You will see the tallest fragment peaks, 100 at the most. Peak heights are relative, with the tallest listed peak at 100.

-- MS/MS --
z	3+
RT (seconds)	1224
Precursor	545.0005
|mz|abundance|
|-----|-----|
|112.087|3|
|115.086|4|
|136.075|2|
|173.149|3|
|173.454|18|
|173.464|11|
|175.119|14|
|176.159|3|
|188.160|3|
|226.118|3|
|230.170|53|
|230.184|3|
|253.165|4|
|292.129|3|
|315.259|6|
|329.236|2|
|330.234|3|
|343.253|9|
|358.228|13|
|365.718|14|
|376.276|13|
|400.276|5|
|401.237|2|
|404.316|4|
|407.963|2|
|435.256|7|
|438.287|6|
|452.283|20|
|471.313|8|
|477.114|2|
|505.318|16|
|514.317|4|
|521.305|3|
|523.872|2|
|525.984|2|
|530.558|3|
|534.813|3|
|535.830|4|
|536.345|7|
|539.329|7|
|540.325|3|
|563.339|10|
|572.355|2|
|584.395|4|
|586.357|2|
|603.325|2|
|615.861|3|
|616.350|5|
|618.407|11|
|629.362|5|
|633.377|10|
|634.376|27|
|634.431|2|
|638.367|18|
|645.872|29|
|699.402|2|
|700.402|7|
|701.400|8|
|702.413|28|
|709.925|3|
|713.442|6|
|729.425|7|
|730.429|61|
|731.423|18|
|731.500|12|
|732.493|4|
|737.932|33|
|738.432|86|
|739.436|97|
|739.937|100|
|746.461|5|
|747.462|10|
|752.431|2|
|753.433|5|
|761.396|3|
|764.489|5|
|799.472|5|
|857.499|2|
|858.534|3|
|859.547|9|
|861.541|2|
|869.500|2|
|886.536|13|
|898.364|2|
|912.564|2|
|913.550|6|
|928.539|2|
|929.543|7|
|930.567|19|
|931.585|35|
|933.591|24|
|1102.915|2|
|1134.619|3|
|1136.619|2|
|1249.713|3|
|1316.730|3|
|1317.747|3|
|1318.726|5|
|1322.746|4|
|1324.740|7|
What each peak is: 376.276 (y(1)) | 505.318 (y(2)) | 253.165 (y(2)²⁺) | 633.377 (y(3)) | 730.429 (y(4)) | 365.718 (y(4)²⁺) | 886.536 (y(5)) | 535.830 (y(7)²⁺) | 645.872 (y(9)²⁺) | 343.253 (b(1)) | 400.276 (b(2)) | 563.339 (b(3)) | 634.376 (b(4)) | 747.462 (b(5)) | 452.283 (b(6)²⁺) | 629.362 (b(9)²⁺) | 616.350 (y(3)-NH3) | 869.500 (y(5)-NH3) | 435.256 (y(5)-NH3²⁺) | 315.259 (a(1)) | 539.329 (prec-NH3³⁺) | 292.129 (int. GYA) | 112.087 (R-NH3 immonium) | 136.075 (Y immonium) | 230.170 (intact tag)
Best candidate: [TMT6plex]-LGYALRPQEK[TMT6plex]
Estimated probability: 99%
Mods: a TMT 6/10/11-plex tag on the N-terminus and a TMT 6/10/11-plex tag on K10; Formula: C69[13C]8H127N17[15N]2O19; Monoisotopic mass: 1631.9765 Da; Precursor error: +2.0 ppm; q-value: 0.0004; Protein: L-amino-acid oxidase (IL4I1, Q96RQ9); Location: 166-175; Neutral mass: 1631.980 Da; Order not fixed by the main ion series: none

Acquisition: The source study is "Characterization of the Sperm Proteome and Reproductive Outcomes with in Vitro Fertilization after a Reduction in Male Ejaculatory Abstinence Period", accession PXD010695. Sample: Homo sapiens. Recorded for this sample: material: sperm from semen; clinical group: normal. enzyme=trypsin. Mass spectrometer: Orbitrap Fusion. Fragmentation method: HCD.